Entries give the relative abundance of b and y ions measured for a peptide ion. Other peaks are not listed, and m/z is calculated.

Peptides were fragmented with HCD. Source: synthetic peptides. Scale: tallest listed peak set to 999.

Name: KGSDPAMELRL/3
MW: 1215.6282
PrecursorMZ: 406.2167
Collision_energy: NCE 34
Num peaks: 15
132.102 190 y1
186.124 24 b2
243.121 52 b5(2+)
273.156 62 b3
288.203 221 y2
331.189 22 y5(2+)
388.183 999 b4
401.287 482 y3
415.234 12 y7(2+)
485.235 193 b5
530.330 596 y4
556.273 396 b6
661.370 604 y5
687.313 42 b7
732.407 48 y6

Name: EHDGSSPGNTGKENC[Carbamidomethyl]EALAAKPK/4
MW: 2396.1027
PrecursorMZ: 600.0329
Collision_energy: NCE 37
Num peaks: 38
147.113 76 y1
244.166 999 y2
257.671 56 y5(2+)
267.109 430 b2
314.213 68 y6(2+)
372.261 187 y3
382.136 145 b3
439.157 73 b4
443.298 353 y4
470.868 35 b14(3+)
491.697 55 b10(2+)
494.268 21 y9(2+)
514.335 852 y5
526.189 131 b5
595.637 21 y17(3+)
613.221 508 b6
627.419 500 y6
648.776 32 b13(2+)
679.858 21 y12(2+)
698.456 370 y7
705.798 74 b14(2+)
708.369 88 y13(2+)
758.893 74 y14(2+)
767.295 183 b8
785.813 37 b15(2+)
815.914 49 y15(2+)
827.499 68 y8
844.425 79 y16(2+)
850.334 46 b16(2+)
881.338 113 b9
885.853 24 b17(2+)
892.952 27 y17(2+)
982.386 35 b10
987.529 18 y9
1039.408 45 b11
1101.572 31 y10
1230.615 44 y11
1296.545 16 b13

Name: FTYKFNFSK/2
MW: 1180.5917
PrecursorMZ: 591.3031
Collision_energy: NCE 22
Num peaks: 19
147.113 310 y1
234.145 294 y2
249.123 625 b2
381.213 87 y3
385.713 26 y6(2+)
412.187 43 b3
467.245 999 y7(2+)
474.734 35 b7(2+)
495.256 130 y4
517.769 757 y8(2+)
540.282 78 b4
642.325 524 y5
687.350 48 b5
770.420 265 y6
801.393 53 b6
933.483 539 y7
948.461 108 b7
1034.531 70 y8
1035.493 172 b8

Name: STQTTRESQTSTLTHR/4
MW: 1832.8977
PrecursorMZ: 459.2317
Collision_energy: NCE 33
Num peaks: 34
156.593 45 y2(2+)
175.119 330 y1
189.087 357 b2
207.116 96 y3(2+)
263.658 89 y4(2+)
312.178 270 y2
314.182 93 y5(2+)
317.146 24 b3
338.175 14 b6(2+)
357.698 94 y6(2+)
387.195 11 y10(3+)
402.696 16 b7(2+)
408.222 65 y7(2+)
413.226 999 y3
418.193 23 b4
472.251 29 y8(2+)
472.911 13 y12(3+)
506.594 71 y13(3+)
510.241 41 b9(2+)
526.310 555 y4
549.280 13 y14(3+)
560.765 19 b10(2+)
627.357 592 y5
658.339 43 y11(2+)
675.342 40 b6
708.863 142 y12(2+)
714.389 413 y6
759.387 227 y13(2+)
804.385 49 b7
815.437 205 y7
823.416 14 y14(2+)
891.417 34 b8
1019.475 21 b9
1120.523 15 b10

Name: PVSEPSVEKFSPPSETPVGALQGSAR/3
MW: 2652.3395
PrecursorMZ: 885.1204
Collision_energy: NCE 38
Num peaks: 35
175.119 153 y1
197.128 555 b2
246.156 28 y2
284.160 485 b3
333.188 15 y3
390.210 161 y4
413.203 573 b4
478.270 66 y10(2+)
510.256 33 b5
518.268 141 y5
528.793 13 y11(2+)
597.288 40 b6
631.352 121 y6
685.357 45 y14(2+)
696.356 39 b7
702.389 103 y7
733.884 274 y15(2+)
759.411 573 y8
825.399 43 b8
858.479 220 y9
914.981 15 y18(2+)
953.494 23 b9
955.532 999 y10
1056.580 217 y11
1072.553 15 y21(2+)
1100.562 28 b10
1121.079 16 y22(2+)
1185.600 82 y23(2+)
1185.622 82 y12
1187.594 66 b11
1272.654 134 y13
1369.707 262 y14
1466.760 377 y15
1553.792 137 y16
1700.860 67 y17

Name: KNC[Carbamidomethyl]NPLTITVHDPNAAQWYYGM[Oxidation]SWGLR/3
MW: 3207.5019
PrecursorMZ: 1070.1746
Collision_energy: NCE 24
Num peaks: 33
175.119 284 y1
345.224 121 y3
403.176 78 b3
471.247 107 b8(2+)
531.304 85 y4
639.835 142 b11(2+)
697.348 999 b12(2+)
727.356 108 b6
802.896 91 b14(2+)
822.393 167 y7
828.403 84 b7
838.415 247 b15(2+)
873.933 404 b16(2+)
908.417 386 y15(2+)
937.963 339 b17(2+)
941.487 183 b8
985.456 377 y8
1031.002 334 b18(2+)
1034.460 307 y17(2+)
1112.534 127 b19(2+)
1134.518 185 y19(2+)
1141.603 290 b10
1148.519 405 y9
1194.066 88 b20(2+)
1241.584 158 y21(2+)
1334.599 529 y10
1346.652 239 y23(2+)
1393.689 339 b12
1403.674 105 y24(2+)
1462.657 191 y11
1483.689 173 y25(2+)
1533.694 124 y12
1815.827 206 y15

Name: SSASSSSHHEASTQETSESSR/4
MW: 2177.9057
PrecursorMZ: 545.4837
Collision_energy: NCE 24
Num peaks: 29
175.071 178 b2
175.119 28 y1
262.151 61 y2
283.132 148 y5(2+)
333.137 27 b10(3+)
333.140 27 b4
333.656 197 y6(2+)
349.183 378 y3
398.178 25 y7(2+)
462.196 84 b14(3+)
478.226 448 y4
499.202 39 b10(2+)
505.210 181 b15(3+)
512.731 22 y9(2+)
534.721 46 b11(2+)
538.892 204 b16(3+)
565.258 999 y5
578.237 72 b12(2+)
610.917 56 b18(3+)
628.761 156 b13(2+)
639.928 66 b19(3+)
645.275 35 y18(3+)
666.305 502 y6
668.939 77 b20(3+)
668.955 77 y19(3+)
692.790 509 b14(2+)
757.311 819 b15(2+)
795.348 164 y7
807.835 164 b16(2+)

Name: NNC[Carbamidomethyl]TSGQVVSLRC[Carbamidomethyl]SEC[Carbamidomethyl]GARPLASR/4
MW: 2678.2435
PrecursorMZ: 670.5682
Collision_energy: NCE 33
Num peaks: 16
175.119 136 y1
229.093 119 b2
389.124 80 b3
414.246 45 y8(2+)
494.261 199 y9(2+)
543.325 37 y5
544.940 53 y14(3+)
573.951 109 y15(3+)
606.974 223 y16(3+)
639.996 242 y17(3+)
682.683 183 y18(3+)
701.690 542 y19(3+)
730.700 985 y20(3+)
764.383 999 y21(3+)
817.727 605 y22(3+)
855.741 56 y23(3+)

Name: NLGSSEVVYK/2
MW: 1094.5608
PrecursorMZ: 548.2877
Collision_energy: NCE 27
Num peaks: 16
147.113 45 y1
228.134 262 b2
285.156 61 b3
310.176 87 y2
372.188 14 b4
409.245 47 y3
491.266 50 y9(2+)
508.313 33 y4
588.262 4 b6
637.356 41 y5
687.331 4 b7
724.388 98 y6
786.399 5 b8
811.420 175 y7
868.441 999 y8
981.525 26 y9

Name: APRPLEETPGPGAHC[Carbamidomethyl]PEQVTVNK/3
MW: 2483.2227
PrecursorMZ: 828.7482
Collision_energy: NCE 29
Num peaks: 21
147.113 381 y1
261.156 667 y2
325.198 302 b3
601.812 457 b12(2+)
606.296 371 y10(2+)
688.399 285 y6
705.860 455 b14(2+)
718.851 608 y13(2+)
785.875 989 b15(2+)
795.888 474 y15(2+)
894.468 999 b8
898.923 474 b17(2+)
914.494 853 y8
962.952 427 b18(2+)
1012.486 652 b19(2+)
1048.542 464 b10
1063.010 471 b20(2+)
1074.525 476 y9
1112.544 303 b21(2+)
1169.566 426 b22(2+)
1273.654 376 b13

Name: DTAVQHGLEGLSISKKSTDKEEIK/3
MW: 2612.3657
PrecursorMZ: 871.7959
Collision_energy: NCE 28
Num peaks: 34
147.113 196 y1
217.082 100 b2
260.197 324 y2
288.119 347 b3
387.187 397 b4
389.239 57 y3
515.246 63 b5
518.282 85 y4
539.293 67 y9(2+)
646.377 235 y5
646.856 148 y11(2+)
652.305 209 b6
709.326 115 b7
822.410 114 b8
831.967 148 y15(2+)
832.952 265 b16(2+)
862.452 130 y7
896.489 133 y16(2+)
949.484 340 y8
951.453 114 b9
953.031 82 y17(2+)
981.541 897 y18(2+)
984.505 213 b19(2+)
1008.474 70 b10
1050.071 999 y19(2+)
1077.579 218 y9
1113.074 71 b21(2+)
1114.100 296 y20(2+)
1121.559 71 b11
1163.634 115 y21(2+)
1177.595 212 b22(2+)
1208.591 64 b12
1234.137 87 b23(2+)
1292.706 96 y11